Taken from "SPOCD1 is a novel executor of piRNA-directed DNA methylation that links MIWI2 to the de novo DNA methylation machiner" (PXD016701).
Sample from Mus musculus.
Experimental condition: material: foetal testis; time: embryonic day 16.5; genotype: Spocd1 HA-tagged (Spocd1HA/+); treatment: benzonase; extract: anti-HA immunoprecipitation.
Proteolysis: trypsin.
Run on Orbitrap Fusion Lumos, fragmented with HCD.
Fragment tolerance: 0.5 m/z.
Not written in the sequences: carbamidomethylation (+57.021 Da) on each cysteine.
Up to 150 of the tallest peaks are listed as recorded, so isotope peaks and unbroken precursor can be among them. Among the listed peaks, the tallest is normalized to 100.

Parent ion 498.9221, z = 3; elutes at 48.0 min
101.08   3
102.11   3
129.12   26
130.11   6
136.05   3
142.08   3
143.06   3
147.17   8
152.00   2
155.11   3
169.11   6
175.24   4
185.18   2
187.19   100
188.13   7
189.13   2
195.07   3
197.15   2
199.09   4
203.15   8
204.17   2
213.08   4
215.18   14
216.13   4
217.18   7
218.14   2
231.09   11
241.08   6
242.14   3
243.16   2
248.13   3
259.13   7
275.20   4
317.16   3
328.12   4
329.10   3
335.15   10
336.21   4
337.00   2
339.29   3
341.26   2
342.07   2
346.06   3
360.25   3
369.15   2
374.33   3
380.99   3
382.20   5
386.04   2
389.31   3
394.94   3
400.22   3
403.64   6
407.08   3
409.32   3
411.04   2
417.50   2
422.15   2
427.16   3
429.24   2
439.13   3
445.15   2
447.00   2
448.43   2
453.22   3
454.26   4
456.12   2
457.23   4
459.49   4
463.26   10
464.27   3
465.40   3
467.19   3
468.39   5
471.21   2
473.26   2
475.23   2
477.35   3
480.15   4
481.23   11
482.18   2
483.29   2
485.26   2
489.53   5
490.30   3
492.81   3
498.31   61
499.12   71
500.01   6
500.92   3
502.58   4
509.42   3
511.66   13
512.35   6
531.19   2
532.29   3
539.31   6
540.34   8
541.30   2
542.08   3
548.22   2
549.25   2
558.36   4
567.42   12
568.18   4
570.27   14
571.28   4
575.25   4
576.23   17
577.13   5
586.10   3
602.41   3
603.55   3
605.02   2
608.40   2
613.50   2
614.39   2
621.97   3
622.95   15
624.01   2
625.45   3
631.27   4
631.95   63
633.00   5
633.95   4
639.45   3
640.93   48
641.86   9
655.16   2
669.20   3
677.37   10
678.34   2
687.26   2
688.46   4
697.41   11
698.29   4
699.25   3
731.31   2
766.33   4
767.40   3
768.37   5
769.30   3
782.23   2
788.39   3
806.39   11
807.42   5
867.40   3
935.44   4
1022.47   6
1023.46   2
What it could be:
* TIEESEETLKSTK (firm, 99%)
Mods: none
Formula: C62H107N15O27
Explained intensity: 40%
Bonds covered: 10 of 12
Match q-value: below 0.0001
From protein: Structural maintenance of chromosomes protein 2 (Smc2, Q8CG48)
Position in protein: 751-763
Neutral mass: 1493.744 Da
Residues the ladder does not order: T8-L9
Peak annotations: 129.12 [y_1-H2O] | 147.17 [y_1] | 187.19 [a_2] | 215.18 [b_2] | 231.09 [y_2-NH3] | 248.13 [y_2] | 335.15 [y_3] | 463.26 [y_4] | 464.27 [y_4 M+1] | 473.26 [b_4] | 511.66 [y_9²⁺] | 567.42 [y_10-H2O²⁺] | 576.23 [y_5 or y_10²⁺] | 631.95 [y_11-H2O²⁺] | 640.93 [y_11²⁺] | 677.37 [y_6] | 678.34 [y_6 M+1] | 697.41 [y_12²⁺] | 806.39 [y_7] | 807.42 [y_7 M+1] | 935.44 [y_8] | 1022.47 [y_9] | 1023.46 [y_9 M+1]